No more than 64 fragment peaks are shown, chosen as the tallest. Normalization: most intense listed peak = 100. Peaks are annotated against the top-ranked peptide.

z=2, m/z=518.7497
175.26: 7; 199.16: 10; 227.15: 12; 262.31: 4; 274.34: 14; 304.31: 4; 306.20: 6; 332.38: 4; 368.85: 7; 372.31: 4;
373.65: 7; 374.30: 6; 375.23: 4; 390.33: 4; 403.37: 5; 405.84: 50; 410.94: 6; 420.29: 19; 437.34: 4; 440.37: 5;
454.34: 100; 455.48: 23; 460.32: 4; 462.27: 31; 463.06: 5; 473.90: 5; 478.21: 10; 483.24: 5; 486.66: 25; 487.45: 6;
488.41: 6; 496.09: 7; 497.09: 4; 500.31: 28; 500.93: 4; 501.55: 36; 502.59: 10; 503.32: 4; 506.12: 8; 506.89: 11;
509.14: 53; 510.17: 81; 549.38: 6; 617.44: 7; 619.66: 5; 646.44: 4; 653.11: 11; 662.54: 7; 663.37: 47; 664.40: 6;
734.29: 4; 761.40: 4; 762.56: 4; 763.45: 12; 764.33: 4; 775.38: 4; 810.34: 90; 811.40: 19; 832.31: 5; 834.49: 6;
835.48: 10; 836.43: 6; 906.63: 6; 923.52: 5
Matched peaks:
- 175.26: y1
- 306.20: y2
- 420.29: y3
- 549.38: y4
- 663.37: y5
- 810.34: y6
- 405.84: y6++
- 923.52: y7
- 462.27: y7++
- 227.15: b2
- 374.30: b3
- 488.41: b4
- 617.44: b5
- 199.16: a2
- 510.17: prec-H2O++
- 664.40: y5 isotope
- 811.40: y6 isotope
Putative peptide: ILM[Oxidation]NENMR (prob. 99%)
Mass error: +0.7 ppm
Share of listed intensity explained: 44%
Bond coverage: 7 of 7

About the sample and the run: The study's record names Bathymodiolus thermophilus and Bathymodiolus azoricus. Sample conditions: material: gill tissue. Peptides were generated by digestion with trypsin. Fragment tolerance: 0.5 m/z.